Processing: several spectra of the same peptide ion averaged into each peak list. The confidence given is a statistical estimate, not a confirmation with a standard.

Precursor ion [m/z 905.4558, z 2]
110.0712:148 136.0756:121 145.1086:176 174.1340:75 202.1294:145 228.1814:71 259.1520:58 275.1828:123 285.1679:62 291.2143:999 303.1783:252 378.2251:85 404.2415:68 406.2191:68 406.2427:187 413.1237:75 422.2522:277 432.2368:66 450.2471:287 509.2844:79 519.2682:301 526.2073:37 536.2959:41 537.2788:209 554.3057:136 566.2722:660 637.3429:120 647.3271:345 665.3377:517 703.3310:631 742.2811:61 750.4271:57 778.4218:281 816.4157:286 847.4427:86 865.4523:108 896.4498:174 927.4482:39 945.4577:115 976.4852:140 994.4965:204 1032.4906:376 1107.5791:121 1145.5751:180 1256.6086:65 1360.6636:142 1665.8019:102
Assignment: (+144.10)-GTFSQLSELHC(+57.02)DK(+144.10) (confidence 99%)
Calculated monoisotopic mass: 1808.8971 Da
Bonds covered: 12 of 12
Residues the ladder does not order: none
Fragment assignments:
- 110.0712: Imm-H
- 145.1086: tag ion
- 174.1340: a1
- 202.1294: b1
- 275.1828: a2
- 285.1679: b2-H2O
- 291.2143: y1
- 303.1783: b2
- 406.2427: y2
- 413.1237: internal HC(+57.02)D
- 422.2522: a3
- 432.2368: b3-H2O
- 450.2471: b3
- 509.2844: a4
- 519.2682: b4-H2O
- 526.2073: internal LHC(+57.02)D
- 537.2788: b4
- 566.2722: y3
- 637.3429: a5
- 647.3271: b5-H2O
- 665.3377: b5
- 703.3310: y4
- 750.4271: a6
- 778.4218: b6
- 816.4157: y5
- 847.4427: b7-H2O
- 865.4523: b7
- 896.4498: precursor-H2O²⁺
- 927.4482: y6-H2O
- 945.4577: y6
- 976.4852: b8-H2O
- 994.4965: b8
- 1032.4906: y7
- 1107.5791: b9
- 1145.5751: y8
- 1256.6086: y9-NH3
- 1360.6636: y10

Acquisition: Organism: Plasmodium falciparum. The peptide ions were fragmented by HCD.